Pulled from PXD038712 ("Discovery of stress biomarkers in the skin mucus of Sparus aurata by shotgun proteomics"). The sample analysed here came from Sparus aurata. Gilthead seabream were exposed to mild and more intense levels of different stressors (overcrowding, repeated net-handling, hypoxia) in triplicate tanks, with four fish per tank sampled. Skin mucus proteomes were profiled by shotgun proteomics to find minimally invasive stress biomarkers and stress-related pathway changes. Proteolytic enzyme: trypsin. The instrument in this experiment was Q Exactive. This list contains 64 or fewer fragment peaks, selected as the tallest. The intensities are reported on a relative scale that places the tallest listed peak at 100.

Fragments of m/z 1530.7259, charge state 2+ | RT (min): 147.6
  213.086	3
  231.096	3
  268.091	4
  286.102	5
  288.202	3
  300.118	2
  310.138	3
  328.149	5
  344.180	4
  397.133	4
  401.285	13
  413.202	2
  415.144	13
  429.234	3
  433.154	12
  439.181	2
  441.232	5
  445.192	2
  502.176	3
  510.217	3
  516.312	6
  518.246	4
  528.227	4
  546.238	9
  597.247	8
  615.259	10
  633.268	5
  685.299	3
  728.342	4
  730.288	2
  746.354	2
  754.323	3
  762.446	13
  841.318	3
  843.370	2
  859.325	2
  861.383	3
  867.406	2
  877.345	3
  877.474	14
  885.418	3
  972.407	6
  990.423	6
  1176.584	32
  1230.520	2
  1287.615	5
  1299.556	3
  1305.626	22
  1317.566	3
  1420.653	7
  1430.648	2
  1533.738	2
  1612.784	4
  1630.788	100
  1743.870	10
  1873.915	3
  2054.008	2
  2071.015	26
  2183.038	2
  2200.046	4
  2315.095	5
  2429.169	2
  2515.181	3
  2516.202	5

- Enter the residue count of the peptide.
  It contains 27 residues.

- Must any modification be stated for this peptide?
  No modification to report.

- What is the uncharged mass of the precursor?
  3059.437 Da. Working: subtract the proton mass 1.00728 from the m/z, then multiply by 2.

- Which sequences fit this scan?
  DSTEISLDEPTEIPLDEPSDDFVDIIR
Estimated confidence: high, 99%

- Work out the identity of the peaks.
  y2 +IR = 288.202 | y3 +I = 401.285 | y4 +D = 516.312 | y6 +FV = 762.446 | y7 +D = 877.474 | y10 +PSD = 1176.584 | y11 +E = 1305.626 | y12 +D = 1420.653 | y13 +L = 1533.738 | y14 +P = 1630.788 | y15 +I = 1743.870 | y18 +PTE = 2071.015 | y19 +E = 2200.046 | y20 +D = 2315.095 | y22 +SL = 2515.181 | b4 = 433.154 | b5 +I = 546.238 | b6 +S = 633.268 | b7 +L = 746.354 | b8 +D = 861.383 | b9 +E = 990.423 | b12 +PTE = 1317.566 | b13 +I = 1430.648 | y11-H2O = 1287.615 | y14-H2O = 1612.784 | y19-NH3 = 2183.038 | b3-H2O = 286.102 | b4-H2O = 415.144 | b5-H2O = 528.227 | b6-H2O = 615.259 | b7-H2O = 728.342 | b8-H2O = 843.370 | b9-H2O = 972.407 | b12-H2O = 1299.556 | a5 = 518.246 | internal TE-H2O = 213.086 | internal TE = 231.096 | internal PSD = 300.118 | internal EPT-H2O = 310.138 | internal EPT = 328.149 | internal TEI = 344.180 | internal ISLD = 429.234 | internal PTEI = 441.232 | internal SLDE = 445.192 | y22 isotope = 2516.202